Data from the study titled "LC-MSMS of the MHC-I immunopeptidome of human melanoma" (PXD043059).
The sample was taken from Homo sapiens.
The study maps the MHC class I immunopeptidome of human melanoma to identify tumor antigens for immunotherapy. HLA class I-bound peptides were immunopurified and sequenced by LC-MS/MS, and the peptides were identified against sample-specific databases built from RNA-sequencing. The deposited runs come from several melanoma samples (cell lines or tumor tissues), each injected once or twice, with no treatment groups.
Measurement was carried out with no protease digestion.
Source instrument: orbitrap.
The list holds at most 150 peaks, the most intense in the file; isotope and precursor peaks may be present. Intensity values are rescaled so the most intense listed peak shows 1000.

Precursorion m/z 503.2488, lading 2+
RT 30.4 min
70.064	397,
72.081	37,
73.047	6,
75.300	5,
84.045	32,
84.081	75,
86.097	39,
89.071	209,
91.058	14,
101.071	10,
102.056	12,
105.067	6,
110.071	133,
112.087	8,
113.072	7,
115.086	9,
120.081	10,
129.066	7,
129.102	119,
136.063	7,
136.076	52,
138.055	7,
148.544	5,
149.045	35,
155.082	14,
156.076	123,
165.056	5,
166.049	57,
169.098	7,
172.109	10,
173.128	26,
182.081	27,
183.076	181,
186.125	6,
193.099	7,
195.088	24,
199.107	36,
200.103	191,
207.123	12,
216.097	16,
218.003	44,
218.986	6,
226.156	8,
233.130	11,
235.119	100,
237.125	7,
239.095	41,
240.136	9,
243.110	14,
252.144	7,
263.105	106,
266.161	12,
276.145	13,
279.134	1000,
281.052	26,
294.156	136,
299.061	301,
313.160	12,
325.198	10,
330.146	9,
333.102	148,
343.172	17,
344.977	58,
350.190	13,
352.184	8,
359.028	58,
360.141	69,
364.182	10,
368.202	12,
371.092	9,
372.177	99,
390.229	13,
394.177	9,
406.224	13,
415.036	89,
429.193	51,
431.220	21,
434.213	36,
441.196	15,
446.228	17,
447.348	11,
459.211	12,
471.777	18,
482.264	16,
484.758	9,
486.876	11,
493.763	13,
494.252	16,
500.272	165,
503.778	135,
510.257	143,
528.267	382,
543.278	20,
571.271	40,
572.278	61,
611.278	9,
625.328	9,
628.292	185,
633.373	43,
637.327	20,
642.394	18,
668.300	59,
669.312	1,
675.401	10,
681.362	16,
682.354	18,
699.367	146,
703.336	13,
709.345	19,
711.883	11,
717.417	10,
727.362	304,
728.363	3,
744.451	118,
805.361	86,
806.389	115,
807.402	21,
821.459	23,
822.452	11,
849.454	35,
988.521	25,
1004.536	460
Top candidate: AQPHHGVPY, probability 0.99
PTMs: none
Chemical formula: C46H64N14O12
Calculated monoisotopic mass: 1004.4828 Da
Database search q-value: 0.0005
From protein: Disks large-associated protein 5 (DLGAP5, Q15398)
Residues: 424-432
Measured neutral mass: 1004.483 Da
Residues whose order the peaks leave open: A1-Q2
Fragment assignments: 70.064: immonium P, 72.081: immonium V, 84.045: immonium Q-NH3, 101.071: immonium Q, 110.071: immonium H, 136.076: immonium Y, 172.109: a2, 182.081: y1, 183.076: b2-NH3, 195.088: int. HG, 200.103: b2, 207.123: int. PH-CO, 235.119: int. PH, 279.134: y2, 294.156: int. HGV, 364.182: b7++, 372.177: int. PHH, 434.213: b4, 459.211: y8-NH3++, 528.267: int. PHHGV, 543.278: a5, 571.271: b5, 572.278: y5, 628.292: b6, 699.367: a7, 709.345: y6, 727.362: b7, 728.363: b7 iso1, 806.389: y7